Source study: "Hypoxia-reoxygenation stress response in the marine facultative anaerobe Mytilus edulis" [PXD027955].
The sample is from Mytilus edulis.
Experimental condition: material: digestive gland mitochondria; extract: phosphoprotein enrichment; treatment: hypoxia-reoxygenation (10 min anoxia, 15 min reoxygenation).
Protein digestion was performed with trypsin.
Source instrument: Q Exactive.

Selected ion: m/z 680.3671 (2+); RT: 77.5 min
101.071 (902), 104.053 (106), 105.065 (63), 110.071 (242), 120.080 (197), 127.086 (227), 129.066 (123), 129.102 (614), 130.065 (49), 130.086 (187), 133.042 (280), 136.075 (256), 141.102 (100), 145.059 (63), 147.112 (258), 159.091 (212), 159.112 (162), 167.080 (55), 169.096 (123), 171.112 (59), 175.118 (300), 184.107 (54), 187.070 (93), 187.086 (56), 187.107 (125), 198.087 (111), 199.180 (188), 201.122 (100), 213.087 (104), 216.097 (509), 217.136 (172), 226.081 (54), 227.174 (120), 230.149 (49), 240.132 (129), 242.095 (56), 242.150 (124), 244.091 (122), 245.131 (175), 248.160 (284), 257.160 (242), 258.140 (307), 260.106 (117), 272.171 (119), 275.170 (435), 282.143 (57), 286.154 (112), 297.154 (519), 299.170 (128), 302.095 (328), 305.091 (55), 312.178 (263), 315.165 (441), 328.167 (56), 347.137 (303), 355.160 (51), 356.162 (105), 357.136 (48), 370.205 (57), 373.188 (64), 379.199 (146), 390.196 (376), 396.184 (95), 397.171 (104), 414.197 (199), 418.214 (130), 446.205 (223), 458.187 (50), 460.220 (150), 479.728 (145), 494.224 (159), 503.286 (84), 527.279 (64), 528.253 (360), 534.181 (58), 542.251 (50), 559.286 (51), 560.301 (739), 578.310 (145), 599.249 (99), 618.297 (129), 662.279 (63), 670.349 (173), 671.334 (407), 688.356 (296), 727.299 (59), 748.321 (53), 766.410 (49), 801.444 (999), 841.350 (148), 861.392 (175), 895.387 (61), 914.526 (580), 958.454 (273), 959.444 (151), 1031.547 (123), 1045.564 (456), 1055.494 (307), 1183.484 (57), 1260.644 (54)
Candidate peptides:
#1 VSQMIIQGLDQK	0.99
Molecular formula: C58H102N16O19S
Calculated mass: 1358.7228 Da
Explained intensity: 50%
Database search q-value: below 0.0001
Protein: SEC63 (MEDL_59990, A0A8S3V030)
Organism: Mytilus edulis
Order not shown by the fragments: G8-L9
Interpreted peaks:
imm Q	101.071
imm M	104.053
y1-H2O	129.102
y1-NH3	130.086
y1	147.112
a2	159.112
b2-H2O	169.096
b2	187.107
y2-H2O	257.160
y2	275.170
b3-H2O	297.154
internal-IQG	299.170
b3	315.165
internal-SQM	347.137
internal-QMI	373.188
y3	390.196
internal-QGLD	414.197
b4	446.205
internal-SQMI	460.220
b5	559.286
y5	560.301
y10-H2O(2+)	578.310
y6-H2O	670.349
y6-NH3	671.334
y6	688.356
y7	801.444
y8	914.526
y9	1045.564
y11	1260.644